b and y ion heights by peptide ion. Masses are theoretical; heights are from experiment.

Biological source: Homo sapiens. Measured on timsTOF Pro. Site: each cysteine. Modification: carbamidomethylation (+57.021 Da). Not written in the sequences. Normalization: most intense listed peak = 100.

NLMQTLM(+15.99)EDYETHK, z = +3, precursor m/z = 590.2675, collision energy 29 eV
359.17[18] [b3]
385.22[40] [y3]
487.23[79] [b4]
514.26[52] [y4]
534.72[100] [y8²⁺]
588.28[59] [b5]
591.26[60] [y9²⁺]
641.78[16] [y10²⁺]
677.33[15] [y5]
705.81[64] [y11²⁺]
771.33[31] [y12²⁺]
792.35[41] [y6]
921.39[96] [y7]
1068.43[40] [y8]
1181.51[7] [y9]
1282.56[33] [y10]

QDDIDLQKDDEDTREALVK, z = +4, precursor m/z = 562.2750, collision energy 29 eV
244.09[23] [b2]
246.18[23] [y2]
359.12[18] [b3]
359.27[6] [y3]
408.75[100] [y7²⁺]
430.30[38] [y4]
466.26[32] [y8²⁺]
472.20[14] [b4]
530.79[22] [y9²⁺]
559.34[10] [y5]
587.23[41] [b5]
588.30[19] [y10²⁺]
645.81[80] [y11²⁺]
700.31[15] [b6]
709.86[48] [y12²⁺]
715.45[9] [y6]
773.89[36] [y13²⁺]
816.49[17] [y7]
830.43[16] [y14²⁺]
844.37[6] [b14²⁺]
887.94[25] [y15²⁺]
931.52[22] [y8]
944.41[17] [b16²⁺]
956.47[11] [b8]
1000.96[22] [b17²⁺]
1060.56[16] [y9]
1175.59[18] [y10]
1290.62[11] [y11]
1418.71[5] [y12]

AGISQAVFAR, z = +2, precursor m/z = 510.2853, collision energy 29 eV
246.16[61] [y2]
329.18[39] [b4]
393.22[29] [y3]
492.29[100] [y4]
563.33[93] [y5]
691.39[97] [y6]
778.42[33] [y7]
891.50[54] [y8]
948.53[27] [y9]

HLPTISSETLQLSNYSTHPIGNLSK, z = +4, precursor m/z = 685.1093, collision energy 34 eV
251.15[27] [b2]
325.19[33] [b6²⁺]
433.25[54] [y8²⁺]
449.25[100] [b4]
461.27[37] [y4]
483.75[36] [b9²⁺]
483.77[30] [y9²⁺]
518.29[61] [y5]
527.29[36] [y10²⁺]
562.33[37] [b5]
608.82[37] [y11²⁺]
631.38[34] [y6]
649.37[29] [b6]
709.36[45] [y13²⁺]
728.43[64] [y7]
736.40[21] [b7]
765.90[27] [y14²⁺]
829.93[42] [y15²⁺]
865.44[81] [b8]
865.49[31] [y8]
936.99[49] [y17²⁺]
966.49[32] [b9]
966.54[30] [y9]
1053.57[27] [y10]
1079.57[28] [b10]

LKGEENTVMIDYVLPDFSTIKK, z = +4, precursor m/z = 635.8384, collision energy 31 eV
242.19[56] [b2]
275.21[37] [y2]
299.21[55] [b3]
336.17[45] [b6²⁺]
362.22[69] [y6²⁺]
386.70[49] [b7²⁺]
388.29[49] [y3]
428.25[24] [b4]
436.23[27] [b8²⁺]
468.26[42] [y8²⁺]
489.34[32] [y4]
524.81[52] [y9²⁺]
557.29[33] [b5]
558.29[26] [b10²⁺]
574.34[31] [y10²⁺]
576.37[32] [y5]
655.87[62] [y11²⁺]
671.34[38] [b6]
697.34[39] [b12²⁺]
713.38[33] [y12²⁺]
723.44[34] [y6]
769.93[32] [y13²⁺]
772.38[78] [b7]
835.45[24] [y14²⁺]
838.47[31] [y7]
871.45[36] [b8]
935.51[49] [y16²⁺]
935.52[100] [y8]
1002.49[23] [b9]
1048.60[51] [y9]
1147.67[27] [y10]
1310.74[23] [y11]

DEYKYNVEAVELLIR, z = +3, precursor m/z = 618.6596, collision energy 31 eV
245.08[40] [b2]
288.20[38] [y2]
401.29[64] [y3]
514.37[100] [y4]
521.23[48] [b8²⁺]
536.24[18] [b4]
643.41[99] [y5]
699.30[29] [b5]
723.92[47] [y12²⁺]
742.48[51] [y6]
805.45[10] [y13²⁺]
813.34[24] [b6]
813.52[79] [y7]
912.41[25] [b7]
942.56[39] [y8]
1041.45[16] [b8]
1112.49[54] [b9]

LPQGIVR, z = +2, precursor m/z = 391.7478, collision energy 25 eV
274.19[34] [y2]
339.20[23] [b3]
387.27[45] [y3]
396.22[21] [b4]
444.29[86] [y4]
572.35[100] [y5]
669.40[98] [y6]

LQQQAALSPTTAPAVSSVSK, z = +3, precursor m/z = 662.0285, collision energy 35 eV
254.14[42] [y5²⁺]
370.21[34] [b3]
387.72[53] [y8²⁺]
420.25[44] [y4]
498.27[41] [b4]
507.28[44] [y5]
524.29[26] [y11²⁺]
569.30[29] [b5]
572.81[35] [y12²⁺]
606.35[41] [y6]
616.33[41] [y13²⁺]
640.34[48] [b6]
677.38[53] [y7]
753.43[47] [b7]
774.44[100] [y8]
840.46[38] [b8]
845.47[26] [y9]
946.52[10] [y10]
1047.57[24] [y11]
1144.62[25] [y12]
1231.65[18] [y13]

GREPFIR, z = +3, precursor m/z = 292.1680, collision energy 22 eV
214.13[45] [b2]
288.20[51] [y2]
343.17[100] [b3]
435.27[88] [y3]
440.23[91] [b4]
532.32[93] [y4]

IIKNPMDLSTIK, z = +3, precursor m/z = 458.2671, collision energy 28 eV
361.24[74] [y3]
404.22[52] [y7²⁺]
448.28[68] [y4]
469.31[77] [b4]
561.36[59] [y5]
573.81[38] [y10²⁺]
676.39[100] [y6]
807.43[64] [y7]
904.48[55] [y8]
1018.52[32] [y9]

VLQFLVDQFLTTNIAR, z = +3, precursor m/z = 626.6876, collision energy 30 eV
341.22[48] [b3]
359.24[61] [y3]
473.28[44] [y4]
488.29[71] [b4]
574.33[78] [y5]
601.37[100] [b5]
639.35[48] [y11²⁺]
675.38[75] [y6]
700.44[40] [b6]
788.46[50] [y7]
815.47[79] [b7]
833.45[36] [y14²⁺]
935.53[15] [y8]
943.52[22] [b8]
1090.59[77] [b9]

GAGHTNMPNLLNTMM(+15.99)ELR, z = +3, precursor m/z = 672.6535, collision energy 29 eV
288.20[77] [y2]
335.14[88] [b7²⁺]
398.69[58] [y6²⁺]
424.19[82] [b5]
497.23[63] [b10²⁺]
512.25[35] [y8²⁺]
538.24[41] [b6]
553.77[55] [b11²⁺]
564.28[52] [y4]
661.32[41] [b13²⁺]
669.28[100] [b7]
674.34[83] [y11²⁺]
695.32[82] [y5]
766.33[61] [b8]
796.37[80] [y6]
847.41[37] [y14²⁺]
880.37[29] [b9]
910.41[94] [y7]
993.46[53] [b10]
1023.50[68] [y8]
1106.54[51] [b11]
1136.58[37] [y9]

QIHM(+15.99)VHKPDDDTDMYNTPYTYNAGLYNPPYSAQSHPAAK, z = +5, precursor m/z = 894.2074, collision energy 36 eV
379.21[80] [b3]
445.74[100] [b7²⁺]
523.30[74] [y5]
610.33[82] [y6]
627.32[81] [y12²⁺]
896.46[63] [y9]
943.46[19] [y18²⁺]
978.91[73] [b16²⁺]
1024.99[41] [y19²⁺]
1059.52[23] [y10]
1205.58[56] [y22²⁺]

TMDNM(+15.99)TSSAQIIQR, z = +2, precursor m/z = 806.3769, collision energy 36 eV
303.18[77] [y2]
348.12[47] [b3]
416.26[38] [y3]
529.35[100] [y4]
710.25[73] [b6]
728.44[54] [y6]
815.47[60] [y7]
902.51[47] [y8]
1003.55[84] [y9]
1150.59[10] [y10]
1379.66[25] [y12]